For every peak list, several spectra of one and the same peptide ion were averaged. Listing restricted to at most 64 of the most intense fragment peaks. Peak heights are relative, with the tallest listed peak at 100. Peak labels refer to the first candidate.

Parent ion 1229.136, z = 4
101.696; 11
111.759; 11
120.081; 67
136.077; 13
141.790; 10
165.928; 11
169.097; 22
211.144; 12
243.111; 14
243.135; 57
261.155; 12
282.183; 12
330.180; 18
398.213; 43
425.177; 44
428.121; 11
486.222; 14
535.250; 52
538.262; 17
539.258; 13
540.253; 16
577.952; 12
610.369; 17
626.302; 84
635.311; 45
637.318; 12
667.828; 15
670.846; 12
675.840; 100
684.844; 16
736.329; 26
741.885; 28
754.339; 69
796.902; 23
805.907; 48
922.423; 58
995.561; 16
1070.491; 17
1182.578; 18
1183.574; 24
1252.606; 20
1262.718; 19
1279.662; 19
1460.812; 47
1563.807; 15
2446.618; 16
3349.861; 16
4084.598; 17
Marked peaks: imm F = 120.08, int. PA = 169.10, int. LE = 243.14, y2 = 261.16, y3 = 398.21, b4 = 425.18, b10++ = 535.25, b5 = 538.26, y5 = 610.37, b12-H2O++ = 626.30, b12++ = 635.31, b13-H2O++ = 675.84, b13++ = 684.84, b7-H2O = 736.33, b7 = 754.34, b15-H2O++ = 796.90, b15++ = 805.91, b9 = 922.42, y9 = 995.56, b11 = 1182.58, b11 M+1 = 1183.57, y12 = 1262.72, y14 = 1460.81
Best match: DTHALSEPAFISVLEVLAAN[Deamidated]GVDVIVQENN[Deamidated]GFTPTPAVSNAILVHNK
Confidence: leaning, 65%
Alternatives: DTHALSEPAFISVLEVLAAN[Deamidated]GVDVIVQEN[Deamidated]NGFTPTPAVSNAILVHNK, doubtful, 15%; DTHALSEPAFISVLEVLAANGVDVIVQEN[Deamidated]N[Deamidated]GFTPTPAVSNAILVHNK, doubtful, 10%
Source protein: Phosphoglucomutase (pgm, P36938)

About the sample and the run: The sample was prepared from Escherichia coli. Precursor fragmentation: HCD.